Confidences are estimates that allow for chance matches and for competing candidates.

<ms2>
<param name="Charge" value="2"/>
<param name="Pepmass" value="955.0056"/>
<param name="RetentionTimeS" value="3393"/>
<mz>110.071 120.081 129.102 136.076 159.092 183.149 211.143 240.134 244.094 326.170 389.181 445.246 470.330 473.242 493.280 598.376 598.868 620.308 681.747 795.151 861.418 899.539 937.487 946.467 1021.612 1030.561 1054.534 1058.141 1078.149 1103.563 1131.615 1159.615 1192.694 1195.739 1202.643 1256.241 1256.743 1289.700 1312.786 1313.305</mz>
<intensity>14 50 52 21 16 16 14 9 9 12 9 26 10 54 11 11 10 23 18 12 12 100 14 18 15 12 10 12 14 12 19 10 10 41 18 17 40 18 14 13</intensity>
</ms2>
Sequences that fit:
  (pyro)-QTLFFSATMPPVIAGFAK, strong, 90%
Elemental formula: C92H137N19O23S | Monoisotopic mass: 1907.9855 Da | Precursor mass error: +5.8 ppm | Bond coverage: 8 of 17 | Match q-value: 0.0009 | Protein match: DEAD/DEAH box helicase domain protein (Amuc_2025, B2UP64) | Observed mass: 1907.997 Da | Order not fixed by the main ion series: Q1-L3, P10-I13, A14-K18
Interpreted peaks:
| m/z | ion |
|---|---|
| 493.280 | y5 |
| 899.539 | y9 |
| 1030.561 | y10 |
| 1131.615 | y11 |
| 1202.643 | y12 |
| 1289.700 | y13 |
| 326.170 | b3 |
| 473.242 | b4 |
| 620.308 | b5 |
| 129.102 | y1-18 |
| 861.418 | b8-18 |
| 445.246 | a4 |
| 120.081 | imm(F) |

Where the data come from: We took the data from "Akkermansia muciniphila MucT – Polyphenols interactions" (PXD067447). Derived from Akkermansia muciniphila ATCC BAA-835. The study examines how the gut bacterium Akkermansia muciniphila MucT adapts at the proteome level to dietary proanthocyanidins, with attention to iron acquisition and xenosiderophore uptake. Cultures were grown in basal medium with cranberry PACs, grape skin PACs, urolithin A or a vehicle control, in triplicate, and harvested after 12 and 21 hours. The sample: strain: MucT (ATCC BAA-835); material: cells; medium: basal medium; treatment: vehicle control; time: 21 h. Enzymatic digestion was performed using trypsin. The peptide ions were fragmented by HCD; the mass spectrometer was Orbitrap Exploris 480.